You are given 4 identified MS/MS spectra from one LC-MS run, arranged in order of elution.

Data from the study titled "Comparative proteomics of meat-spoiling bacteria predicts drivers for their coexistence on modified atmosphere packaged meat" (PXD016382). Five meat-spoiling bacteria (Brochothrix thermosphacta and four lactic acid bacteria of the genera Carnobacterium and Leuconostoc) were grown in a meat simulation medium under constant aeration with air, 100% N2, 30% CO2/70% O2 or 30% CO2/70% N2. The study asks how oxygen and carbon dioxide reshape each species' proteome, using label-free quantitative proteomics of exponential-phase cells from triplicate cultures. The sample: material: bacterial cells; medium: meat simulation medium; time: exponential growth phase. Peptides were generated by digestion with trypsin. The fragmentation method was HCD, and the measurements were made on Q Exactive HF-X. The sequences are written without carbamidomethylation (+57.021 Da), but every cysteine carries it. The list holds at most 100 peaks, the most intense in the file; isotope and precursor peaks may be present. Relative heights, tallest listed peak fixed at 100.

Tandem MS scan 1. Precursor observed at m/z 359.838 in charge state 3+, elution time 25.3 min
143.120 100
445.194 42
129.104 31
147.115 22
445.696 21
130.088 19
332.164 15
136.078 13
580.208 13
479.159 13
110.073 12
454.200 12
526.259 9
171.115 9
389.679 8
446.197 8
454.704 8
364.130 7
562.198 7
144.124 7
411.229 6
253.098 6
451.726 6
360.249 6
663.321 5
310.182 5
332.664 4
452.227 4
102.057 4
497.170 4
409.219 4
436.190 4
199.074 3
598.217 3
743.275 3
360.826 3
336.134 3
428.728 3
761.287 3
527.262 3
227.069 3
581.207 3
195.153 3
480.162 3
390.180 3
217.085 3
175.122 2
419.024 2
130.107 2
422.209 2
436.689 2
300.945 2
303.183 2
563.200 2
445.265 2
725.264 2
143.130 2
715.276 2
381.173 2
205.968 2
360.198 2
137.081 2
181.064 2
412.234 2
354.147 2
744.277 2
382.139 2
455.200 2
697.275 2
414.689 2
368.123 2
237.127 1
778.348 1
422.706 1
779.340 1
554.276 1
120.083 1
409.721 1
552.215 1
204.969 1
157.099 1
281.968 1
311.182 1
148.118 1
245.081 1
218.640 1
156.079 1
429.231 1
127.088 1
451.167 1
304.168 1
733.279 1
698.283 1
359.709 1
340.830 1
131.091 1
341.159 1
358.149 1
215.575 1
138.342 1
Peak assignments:
143.120 a2
445.194 y7-H2O^2
129.104 y1-H2O
147.115 y1
445.696 y7-H2O^2 isotope
130.088 y1-NH3
332.164 y5^2
136.078 imm Y
110.073 imm H
454.200 y7^2
526.259 y4
171.115 b2
389.679 y6^2
446.197 y7-H2O^2 2nd isotope
454.704 y7^2 isotope
364.130 internal EDH-H2O
144.124 a2 isotope
411.229 y3
253.098 internal DH
663.321 y5
310.182 y2
332.664 y5^2 isotope
102.057 imm E
497.170 internal EDHD
199.074 internal DT-H2O
336.134 internal HDT-H2O
527.262 y4 isotope
227.069 internal ED-H2O
390.180 y6^2 isotope
217.085 internal DT
130.107 y1-H2O isotope
137.081 imm Y isotope
412.234 y3 isotope
354.147 internal HDT
382.139 internal EDH
368.123 internal DHD
778.348 y6
311.182 y2 isotope
148.118 y1 isotope
245.081 internal ED
340.830 y8^3
131.091 y1-NH3 isotope
Proposed sequence: GIEDHDTYK [near certain]
Order taken from the database: none

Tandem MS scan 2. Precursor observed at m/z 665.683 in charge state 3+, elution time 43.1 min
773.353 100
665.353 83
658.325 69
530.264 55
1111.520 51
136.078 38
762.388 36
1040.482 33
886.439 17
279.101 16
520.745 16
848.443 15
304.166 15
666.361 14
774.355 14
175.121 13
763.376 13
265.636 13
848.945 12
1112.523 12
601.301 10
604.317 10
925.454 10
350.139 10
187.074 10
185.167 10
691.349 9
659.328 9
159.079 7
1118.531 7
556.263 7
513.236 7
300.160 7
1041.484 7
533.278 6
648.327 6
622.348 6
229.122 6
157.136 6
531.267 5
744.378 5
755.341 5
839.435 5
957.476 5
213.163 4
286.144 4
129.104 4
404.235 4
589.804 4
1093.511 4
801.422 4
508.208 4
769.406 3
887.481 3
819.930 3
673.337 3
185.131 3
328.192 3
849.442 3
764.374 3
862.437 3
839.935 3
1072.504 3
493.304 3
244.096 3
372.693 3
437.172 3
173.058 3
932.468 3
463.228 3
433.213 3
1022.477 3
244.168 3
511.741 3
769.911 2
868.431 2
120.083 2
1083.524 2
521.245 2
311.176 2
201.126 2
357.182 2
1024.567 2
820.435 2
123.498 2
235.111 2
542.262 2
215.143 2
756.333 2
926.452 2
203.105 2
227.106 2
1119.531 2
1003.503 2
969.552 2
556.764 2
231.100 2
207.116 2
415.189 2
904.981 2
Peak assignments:
848.443 y16^2
175.121 y1
848.945 y16^2 isotope
604.317 y5
187.074 b2
159.079 a2
300.160 b3
839.435 y16-H2O^2
769.406 y14^2
819.930 y15^2
849.442 y16^2 2nd isotope
839.935 y16-H2O^2 isotope
769.911 y14^2 isotope
120.083 imm F
357.182 b4
1024.567 y9
820.435 y15^2 isotope
904.981 y17^2
Proposed sequence: DAIGTGAFHTHGIIQEATR [very likely]
Order taken from the database: D1-A2, G6-T10, H11-I14, Q15-T18
Looks chimeric with: KGFAEASAYDAIDGAPEER (3+, m/z 666.32): y2 304.166, b4 404.235, y3 433.213, y4 530.264, b5 533.278, y5 601.301, y6 658.325, b7 691.349, b8 762.388, y7 773.353, y8 886.439, b9 925.454, y9 957.476, b10 1040.482, y10 1072.504, b11 1111.520

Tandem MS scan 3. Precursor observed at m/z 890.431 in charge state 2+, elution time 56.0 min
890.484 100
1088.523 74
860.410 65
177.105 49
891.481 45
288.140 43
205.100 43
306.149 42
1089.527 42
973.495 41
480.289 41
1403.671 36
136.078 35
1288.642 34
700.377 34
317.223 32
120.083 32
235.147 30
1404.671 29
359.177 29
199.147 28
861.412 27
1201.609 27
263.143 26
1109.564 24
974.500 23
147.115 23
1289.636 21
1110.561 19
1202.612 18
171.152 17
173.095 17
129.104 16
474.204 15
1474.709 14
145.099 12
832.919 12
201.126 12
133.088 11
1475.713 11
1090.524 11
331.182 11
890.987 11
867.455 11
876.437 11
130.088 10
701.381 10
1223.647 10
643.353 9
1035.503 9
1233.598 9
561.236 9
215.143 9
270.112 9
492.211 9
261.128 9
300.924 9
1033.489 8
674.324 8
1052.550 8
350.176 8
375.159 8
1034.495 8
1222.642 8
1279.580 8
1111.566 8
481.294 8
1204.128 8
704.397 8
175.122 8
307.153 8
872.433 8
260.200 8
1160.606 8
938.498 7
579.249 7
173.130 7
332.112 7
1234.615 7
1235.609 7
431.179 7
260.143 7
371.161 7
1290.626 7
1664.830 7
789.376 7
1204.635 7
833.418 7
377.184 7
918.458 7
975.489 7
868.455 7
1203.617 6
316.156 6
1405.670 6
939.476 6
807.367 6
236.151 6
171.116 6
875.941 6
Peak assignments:
1088.523 y9
860.410 y7
177.105 a2
288.140 b3-H2O
205.100 b2
306.149 b3
1089.527 y9 isotope
973.495 y8
480.289 y4
1403.671 y12
136.078 imm Y
1288.642 y11
700.377 y6
317.223 y3
120.083 imm F
1404.671 y12 isotope
359.177 b4-H2O
861.412 y7 isotope
1201.609 y10
974.500 y8 isotope
147.115 y1
1289.636 y11 isotope
1202.612 y10 isotope
173.095 internal TA
129.104 y1-H2O
474.204 b5-H2O
1474.709 y13
145.099 internal TA-CO
201.126 internal SL
1475.713 y13 isotope
1090.524 y9 2nd isotope
130.088 y1-NH3
701.381 y6 isotope
643.353 y5
561.236 b6-H2O
492.211 b5
674.324 b7-H2O
375.159 internal TADS
481.294 y4 isotope
307.153 b3 isotope
260.200 y2
579.249 b6
173.130 internal SL-CO
377.184 b4
1203.617 y10 2nd isotope
316.156 internal DSL
1405.670 y12 2nd isotope
807.367 b8
171.116 internal GL
Proposed sequence: GFTADSLDICGYYGLK [near certain]
Order taken from the database: G1-F2

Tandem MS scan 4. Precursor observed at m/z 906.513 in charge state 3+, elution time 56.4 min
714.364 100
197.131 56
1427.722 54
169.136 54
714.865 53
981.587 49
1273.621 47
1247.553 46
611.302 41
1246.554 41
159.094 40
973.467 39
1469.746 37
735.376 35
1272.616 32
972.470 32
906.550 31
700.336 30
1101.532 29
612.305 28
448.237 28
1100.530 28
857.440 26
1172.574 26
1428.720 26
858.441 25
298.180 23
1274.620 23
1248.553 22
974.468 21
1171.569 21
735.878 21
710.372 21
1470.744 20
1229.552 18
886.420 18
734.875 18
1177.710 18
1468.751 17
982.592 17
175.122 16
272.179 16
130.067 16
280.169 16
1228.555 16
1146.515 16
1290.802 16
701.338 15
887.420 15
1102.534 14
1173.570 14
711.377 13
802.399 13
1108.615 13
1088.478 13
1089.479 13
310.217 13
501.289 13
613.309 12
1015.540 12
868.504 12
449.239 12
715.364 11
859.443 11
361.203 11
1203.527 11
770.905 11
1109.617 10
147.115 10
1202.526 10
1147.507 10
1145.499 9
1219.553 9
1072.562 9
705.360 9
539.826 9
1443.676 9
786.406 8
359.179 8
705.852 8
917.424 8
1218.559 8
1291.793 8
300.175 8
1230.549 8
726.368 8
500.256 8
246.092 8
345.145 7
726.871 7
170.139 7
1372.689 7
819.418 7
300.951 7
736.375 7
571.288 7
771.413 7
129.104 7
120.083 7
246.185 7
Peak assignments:
714.364 y14^2
1427.722 y14
714.865 y14^2 isotope
981.587 b10
1428.720 y14 isotope
1177.710 b12
982.592 b10 isotope
1290.802 b13
802.399 y7-NH3
310.217 internal IPV
1015.540 y9
868.504 b9
715.364 y14^2 2nd isotope
770.905 y15^2
147.115 y1
1072.562 y10
705.360 y14-H2O^2
539.826 b11^2
705.852 y14-NH3^2
300.175 y5-H2O^2
819.418 y7
771.413 y15^2 isotope
129.104 y1-H2O
246.185 y2
Proposed sequence: AKEQAVLAGIPVIPGSNGPVSDLEEVK [near certain]
Order taken from the database: A1-G9, P14-N17, P19-V20, S21-E25